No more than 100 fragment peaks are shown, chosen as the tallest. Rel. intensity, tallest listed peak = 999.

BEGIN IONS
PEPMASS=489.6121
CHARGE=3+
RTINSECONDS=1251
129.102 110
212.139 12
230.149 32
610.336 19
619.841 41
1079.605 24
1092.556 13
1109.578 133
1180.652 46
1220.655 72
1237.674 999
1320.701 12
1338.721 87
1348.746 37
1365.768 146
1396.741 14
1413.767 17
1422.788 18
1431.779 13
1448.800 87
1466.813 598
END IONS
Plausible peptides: {"TKGTSSFGKRRNK": "90%"}
Modifications: none
Chemical formula: C61H107N23O19
Precursor mass error: +2.1 ppm
Observed mass: 1465.814 Da
Fragment ions: y(1)-18 (129.102), b(2)-18 (212.139), b(2) (230.149), y(11)-18^2+ (610.336), y(9) (1079.605), y(10) (1180.652), y(11)-17 (1220.655), y(11) (1237.674), b(12) (1320.701), y(12)-17 (1348.746), y(12) (1365.768), precursor (1466.813)

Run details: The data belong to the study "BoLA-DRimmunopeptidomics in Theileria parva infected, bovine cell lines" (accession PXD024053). The sample is from Bos taurus. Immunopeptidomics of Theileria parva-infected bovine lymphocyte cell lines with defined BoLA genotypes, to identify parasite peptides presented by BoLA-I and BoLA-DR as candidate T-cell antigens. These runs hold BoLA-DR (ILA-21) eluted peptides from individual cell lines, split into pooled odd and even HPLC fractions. No protease was added before measurement.